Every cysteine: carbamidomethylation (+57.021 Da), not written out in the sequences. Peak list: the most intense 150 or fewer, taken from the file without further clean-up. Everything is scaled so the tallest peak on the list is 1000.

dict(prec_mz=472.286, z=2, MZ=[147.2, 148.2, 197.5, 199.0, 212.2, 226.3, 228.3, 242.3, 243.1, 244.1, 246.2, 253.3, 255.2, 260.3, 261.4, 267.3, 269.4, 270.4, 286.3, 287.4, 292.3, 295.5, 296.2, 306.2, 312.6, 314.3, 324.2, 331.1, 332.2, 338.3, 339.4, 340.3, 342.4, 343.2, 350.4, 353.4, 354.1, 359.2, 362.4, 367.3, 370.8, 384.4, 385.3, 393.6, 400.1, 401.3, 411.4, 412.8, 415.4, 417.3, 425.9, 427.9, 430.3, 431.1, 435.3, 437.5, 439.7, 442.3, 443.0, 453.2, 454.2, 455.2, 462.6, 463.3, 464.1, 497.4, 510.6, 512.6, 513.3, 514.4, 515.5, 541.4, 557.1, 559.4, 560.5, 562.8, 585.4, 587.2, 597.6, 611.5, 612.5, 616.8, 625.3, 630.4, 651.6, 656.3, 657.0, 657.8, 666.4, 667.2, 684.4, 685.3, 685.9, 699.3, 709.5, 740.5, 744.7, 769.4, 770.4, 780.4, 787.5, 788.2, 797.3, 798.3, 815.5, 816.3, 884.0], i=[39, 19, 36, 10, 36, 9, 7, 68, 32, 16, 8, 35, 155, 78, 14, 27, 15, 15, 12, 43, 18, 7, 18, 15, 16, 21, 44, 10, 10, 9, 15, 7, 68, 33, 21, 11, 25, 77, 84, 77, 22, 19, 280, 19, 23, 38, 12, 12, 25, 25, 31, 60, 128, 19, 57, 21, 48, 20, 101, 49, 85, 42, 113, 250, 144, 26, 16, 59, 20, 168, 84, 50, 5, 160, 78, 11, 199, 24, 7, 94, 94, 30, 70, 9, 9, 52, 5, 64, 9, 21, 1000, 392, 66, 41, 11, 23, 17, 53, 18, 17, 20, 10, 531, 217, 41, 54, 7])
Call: RLDEAVIK
Confidence: high
Formula: C41H74N12O13
Monoisotopic mass: 942.5498 Da
Matched intensity: 56%
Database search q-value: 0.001
Protein match: Carbohydrate-binding module family 50 protein (M408DRAFT_21476, A0A0C3BIU4)
Species: Serendipita vermifera
Neutral mass: 942.557 Da
Residues whose order the peaks leave open: L2-D3
Explained peaks: 147.2: y1; 253.3: b2-NH3; 260.3: y2; 359.2: y3; 367.3: b3-H2O; 385.3: b3; 430.3: y4; 463.3: prec-H2O 2+; 514.4: b4; 541.4: y5-H2O; 559.4: y5; 560.5: y5 iso1; 585.4: b5; 684.4: b6; 685.3: b6 iso1; 787.5: y7; 797.3: b7; 798.3: b7 iso1

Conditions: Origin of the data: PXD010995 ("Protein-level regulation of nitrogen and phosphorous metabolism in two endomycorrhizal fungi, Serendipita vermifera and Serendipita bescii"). The analysed material came from Serendipita vermifera MAFF 305830. Sample details: method: 2D LC-MS/MS, LTQ Orbitrap. The protease used was trypsin. Expect fragment mass errors of up to 0.5 m/z.